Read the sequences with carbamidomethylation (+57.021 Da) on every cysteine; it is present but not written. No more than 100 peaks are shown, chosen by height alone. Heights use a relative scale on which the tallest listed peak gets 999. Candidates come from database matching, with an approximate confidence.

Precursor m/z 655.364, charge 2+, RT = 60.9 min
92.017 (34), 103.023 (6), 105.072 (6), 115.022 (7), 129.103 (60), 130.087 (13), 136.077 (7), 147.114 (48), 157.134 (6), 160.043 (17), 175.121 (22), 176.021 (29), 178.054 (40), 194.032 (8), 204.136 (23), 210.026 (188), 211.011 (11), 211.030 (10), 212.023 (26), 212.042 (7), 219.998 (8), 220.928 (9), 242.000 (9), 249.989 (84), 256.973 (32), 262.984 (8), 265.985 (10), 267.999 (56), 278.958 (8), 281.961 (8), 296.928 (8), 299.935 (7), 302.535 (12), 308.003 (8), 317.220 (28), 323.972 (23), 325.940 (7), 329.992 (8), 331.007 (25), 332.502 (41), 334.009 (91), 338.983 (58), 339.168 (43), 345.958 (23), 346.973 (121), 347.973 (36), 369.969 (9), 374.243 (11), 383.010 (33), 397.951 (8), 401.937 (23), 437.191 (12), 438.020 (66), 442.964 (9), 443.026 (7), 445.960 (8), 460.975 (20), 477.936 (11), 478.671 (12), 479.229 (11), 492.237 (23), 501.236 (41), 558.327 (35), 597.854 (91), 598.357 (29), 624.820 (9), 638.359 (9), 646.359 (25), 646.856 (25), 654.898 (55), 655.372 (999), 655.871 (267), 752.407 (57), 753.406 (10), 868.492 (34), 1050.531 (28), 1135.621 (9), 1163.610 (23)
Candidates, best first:
1. DGRLPVNPSGGLK [99%]
Modified residues: none
Formula: C56H96N18O18
Theoretical neutral mass: 1308.7150 Da
Cleavages seen: 8 of 12
Precursor neutral mass: 1308.713 Da
Residues the ladder does not order: G2-L4, P5-V6, P8-S9
Peak assignments:
precursor++: 655.372
precursor++ isotope: 655.871
y12++: 597.854
y1-H2O: 129.103
b7: 752.407
y1: 147.114
y6: 558.327
y9: 868.492
y12++ isotope: 598.357
b11: 1050.531
y3: 317.220
precursor-H2O++: 646.359
precursor-H2O++ isotope: 646.856
b12: 1163.610
y1-NH3: 130.087
y4: 374.243
b7 isotope: 753.406
a12: 1135.621
b6: 638.359

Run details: Proteins were cut into peptides with trypsin. Which instrument? Q Exactive.